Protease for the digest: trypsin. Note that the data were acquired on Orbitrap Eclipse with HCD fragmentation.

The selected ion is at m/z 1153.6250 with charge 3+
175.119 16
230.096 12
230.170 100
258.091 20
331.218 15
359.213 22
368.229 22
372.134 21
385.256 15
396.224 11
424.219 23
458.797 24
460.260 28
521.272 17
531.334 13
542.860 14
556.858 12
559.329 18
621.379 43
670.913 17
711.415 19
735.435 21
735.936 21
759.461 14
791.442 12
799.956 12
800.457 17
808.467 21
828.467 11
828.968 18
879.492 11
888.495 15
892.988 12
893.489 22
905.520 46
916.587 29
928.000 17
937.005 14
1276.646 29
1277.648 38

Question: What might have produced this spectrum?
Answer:
- [TMT6plex]-ETVK[TMT6plex]PVEVEEGESVVLPC[Carbamidomethyl]NPPPSAAPLR (confidence 99%)

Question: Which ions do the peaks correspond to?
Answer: 175.119 y1, 230.096 internal-PC[Carbamidomethyl]-CO, 230.170 whole tag, 258.091 internal-PC[Carbamidomethyl], 331.218 a1, 359.213 b1, 368.229 y3-NH3, 372.134 internal-PC[Carbamidomethyl]N, 385.256 y3, 396.224 y8-NH3^2+, 424.219 internal-PPSAA, 458.797 b4^2+, 460.260 b2, 521.272 internal-PPPSAA, 531.334 a3, 556.858 b6^2+, 559.329 b3, 621.379 b7^2+, 670.913 b8^2+, 711.415 y7, 735.435 b9^2+, 735.936 b9^2+ isotope, 791.442 y8-NH3, 799.956 b10^2+, 800.457 b10^2+ isotope, 808.467 y8, 828.467 b11^2+, 828.968 b11^2+ isotope, 888.495 y9-NH3, 892.988 b12^2+, 893.489 b12^2+ isotope, 905.520 y9, 916.587 b4, 1276.646 y12, 1277.648 y12 isotope

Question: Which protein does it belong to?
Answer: Neural cell adhesion molecule L1 (L1, Q9QYQ7), residues 140 to 167 (other genes whose proteins hold it: 1).